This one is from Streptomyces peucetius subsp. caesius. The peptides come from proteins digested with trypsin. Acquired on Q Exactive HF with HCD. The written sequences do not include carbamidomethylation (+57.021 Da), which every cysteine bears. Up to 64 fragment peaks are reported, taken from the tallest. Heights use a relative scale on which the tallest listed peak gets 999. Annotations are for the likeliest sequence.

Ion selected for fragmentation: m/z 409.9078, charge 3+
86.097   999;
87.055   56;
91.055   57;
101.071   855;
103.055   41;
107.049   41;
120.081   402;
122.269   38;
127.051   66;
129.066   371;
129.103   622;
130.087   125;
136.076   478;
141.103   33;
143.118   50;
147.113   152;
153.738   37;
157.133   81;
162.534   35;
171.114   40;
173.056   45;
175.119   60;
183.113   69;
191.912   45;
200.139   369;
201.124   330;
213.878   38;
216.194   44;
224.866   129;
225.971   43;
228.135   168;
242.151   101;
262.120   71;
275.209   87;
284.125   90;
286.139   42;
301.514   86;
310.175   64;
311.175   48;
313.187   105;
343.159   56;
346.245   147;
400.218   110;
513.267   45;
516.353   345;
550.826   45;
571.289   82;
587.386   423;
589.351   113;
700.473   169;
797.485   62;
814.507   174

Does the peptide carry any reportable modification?
No.

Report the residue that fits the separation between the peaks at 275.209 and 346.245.
The residue matching the gap of 71.036 is alanine (A), residue mass 71.037.

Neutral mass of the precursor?
The m/z less the proton mass (1.00728), all multiplied by 3, is 1226.702 Da.

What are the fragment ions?
y1 at 147.113 | y2 at 275.209 | y3 at 346.245 | y5 at 516.353 | y6 at 587.386 | y7 at 700.473 | y8 at 814.507 | b2 at 129.066 | y1-H2O at 129.103 | y1-NH3 at 130.087 | y8-NH3 at 797.485 | a2 at 101.071 | int. GI-CO at 143.118 | int. GI at 171.114 | int. GD at 173.056 | int. AK at 200.139 | int. LN at 228.135 | int. LAG at 242.151 | int. GDL at 286.139 | int. AGIA at 313.187 | int. DLN at 343.159 | immonium L/I at 86.097 | immonium N at 87.055

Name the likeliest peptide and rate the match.
1. GAGDLNLAGIAKK (prob. 0.99)

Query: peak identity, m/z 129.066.
The ion b2 accounts for m/z 129.066: the first 2 residues (GA), charge 1+.

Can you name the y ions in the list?
y1, y2, y3, y5, y6, y7 and y8.